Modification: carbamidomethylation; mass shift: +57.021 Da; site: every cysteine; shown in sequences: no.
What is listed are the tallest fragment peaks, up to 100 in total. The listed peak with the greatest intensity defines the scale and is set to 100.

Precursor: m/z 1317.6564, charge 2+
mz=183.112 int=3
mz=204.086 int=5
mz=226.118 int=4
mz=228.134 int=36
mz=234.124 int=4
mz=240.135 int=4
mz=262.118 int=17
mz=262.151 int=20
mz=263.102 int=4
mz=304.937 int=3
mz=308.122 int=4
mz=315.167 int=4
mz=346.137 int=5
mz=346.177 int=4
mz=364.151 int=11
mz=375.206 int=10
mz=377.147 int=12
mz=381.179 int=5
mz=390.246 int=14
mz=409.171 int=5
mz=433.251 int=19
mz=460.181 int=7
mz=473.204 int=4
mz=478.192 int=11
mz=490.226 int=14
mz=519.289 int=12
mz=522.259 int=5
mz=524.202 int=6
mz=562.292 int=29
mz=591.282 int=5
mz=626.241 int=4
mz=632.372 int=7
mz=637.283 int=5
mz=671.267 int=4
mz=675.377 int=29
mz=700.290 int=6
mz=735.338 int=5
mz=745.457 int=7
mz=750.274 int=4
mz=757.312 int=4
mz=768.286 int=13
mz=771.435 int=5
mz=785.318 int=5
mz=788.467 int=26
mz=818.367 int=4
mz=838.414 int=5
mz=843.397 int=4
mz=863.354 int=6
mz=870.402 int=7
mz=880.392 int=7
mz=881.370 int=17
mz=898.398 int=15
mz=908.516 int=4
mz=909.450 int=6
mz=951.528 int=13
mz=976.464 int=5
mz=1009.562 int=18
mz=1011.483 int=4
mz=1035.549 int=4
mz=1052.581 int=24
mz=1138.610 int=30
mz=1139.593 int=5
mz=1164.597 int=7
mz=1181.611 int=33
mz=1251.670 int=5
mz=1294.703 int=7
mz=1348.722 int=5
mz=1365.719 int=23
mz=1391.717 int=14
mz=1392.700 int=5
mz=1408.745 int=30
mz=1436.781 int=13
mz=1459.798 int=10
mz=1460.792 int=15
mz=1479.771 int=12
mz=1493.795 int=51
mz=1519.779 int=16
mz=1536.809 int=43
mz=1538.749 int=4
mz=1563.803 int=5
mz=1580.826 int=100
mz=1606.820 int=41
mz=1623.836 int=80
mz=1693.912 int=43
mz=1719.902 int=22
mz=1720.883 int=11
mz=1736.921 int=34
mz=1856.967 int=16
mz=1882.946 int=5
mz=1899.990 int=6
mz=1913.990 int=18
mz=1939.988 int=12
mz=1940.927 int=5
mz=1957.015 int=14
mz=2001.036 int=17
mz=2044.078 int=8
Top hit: INFDTSGYISGANIETYLLEK[+43.0058]SR
How sure: 85%
Mass error: +0.4 ppm
Explained intensity: 56%
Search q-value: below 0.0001
Measured neutral mass: 2633.298 Da
Order not shown by the fragments: I1-N2, S22-R23
Ions assigned:
y14 1623.836
y13 1536.809
y14-NH3 1606.820
b2 228.134
y15 1736.921
y9 1181.611
y11 1408.745
y5 675.377
y4 562.292
y6 788.467
y8 1052.581
y15-NH3 1719.902
y2 262.151
y3 433.251
b8-NH3 881.370
internal NF 262.118
y13-NH3 1519.779
b8 898.398
y11-NH3 1391.717
b4 490.226
y17 1957.015
y7 951.528
y12 1479.771
y17-NH3 1939.988
internal NFD 377.147
internal FDT 364.151
internal NFDT 478.192
b3 375.206
y10 1294.703
a8 870.402
b8-H2O 880.392
y9-NH3 1164.597
y16 1899.990
y6-NH3 771.435
b7 735.338
y16-NH3 1882.946
b5 591.282
internal TSGY 409.171
y8-NH3 1035.549
b9 1011.483
internal SGY 308.122
internal FD 263.102
b4-NH3 473.204
internal NF-CO 234.124

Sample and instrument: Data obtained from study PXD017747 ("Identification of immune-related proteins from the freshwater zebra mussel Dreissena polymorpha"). The sample originates from Dreissena polymorpha. Proteins were digested with trypsin. Instrument | Q Exactive HF.